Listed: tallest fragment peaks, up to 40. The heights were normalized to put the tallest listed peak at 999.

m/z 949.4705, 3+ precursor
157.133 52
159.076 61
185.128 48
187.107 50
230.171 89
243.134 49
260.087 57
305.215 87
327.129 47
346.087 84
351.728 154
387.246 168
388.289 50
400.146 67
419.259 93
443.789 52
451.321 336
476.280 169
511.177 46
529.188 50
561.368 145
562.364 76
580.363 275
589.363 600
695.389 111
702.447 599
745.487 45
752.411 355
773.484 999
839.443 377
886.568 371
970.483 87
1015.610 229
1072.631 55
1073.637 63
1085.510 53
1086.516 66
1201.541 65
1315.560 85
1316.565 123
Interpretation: [TMTpro]-NGILAIEGTGSDVDDDMSGDEK[TMTpro] - 99%
PTMs: a TMTpro tag on the N-terminus and a TMTpro tag on K22
Precursor error: +3.9 ppm
Bond coverage: 16 of 21
Organism: Homo sapiens
Neutral mass: 2845.390 Da
Order not shown by the fragments: T9-V13
Assigned peaks:
ion	m/z
internal LA-CO	157.133
internal GT	159.076
internal LA	185.128
internal IE	243.134
internal GSD	260.087
whole tag	305.215
internal DDD	346.087
b1+	419.259
y1+	451.321
b2+	476.280
a3+	561.368
y2+	580.363
b3+	589.363
y3+	695.389
b4+	702.447
a5+	745.487
y4+	752.411
b5+	773.484
y5+	839.443
b6+	886.568
y6+	970.483
b7+	1015.610
b8+	1072.631
b8+ isotope	1073.637
y7+	1085.510
y7+ isotope	1086.516
y9+	1315.560
y9+ isotope	1316.565

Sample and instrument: Source organism: Homo sapiens. Sample details: material: cells. Proteolysis was carried out with trypsin. MS2 fragmentation method: HCD.